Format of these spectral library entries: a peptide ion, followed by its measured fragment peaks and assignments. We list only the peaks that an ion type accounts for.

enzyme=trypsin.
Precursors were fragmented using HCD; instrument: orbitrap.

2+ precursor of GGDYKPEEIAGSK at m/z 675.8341
102.055 7 Imm-E
115.051 4 b2
129.103 100 y1-H2O
130.087 13 y1-NH3
136.076 59 Imm-Y
147.113 26 y1
216.099 4 internal AGS
216.135 2 y2-H2O
230.078 24 b3
234.146 9 y2
291.167 12 y3
356.147 25 internal PEE
362.206 16 y4
365.147 11 a4
393.144 3 b4
415.718 2 y8++
469.232 6 internal PEEI
475.292 6 y5
479.764 3 y9++
540.267 5 internal PEEIA
604.336 6 y6
733.380 5 y7
812.420 4 y8-H2O
830.431 51 y8
876.376 5 b8
958.529 6 y9
Confidence: 0.99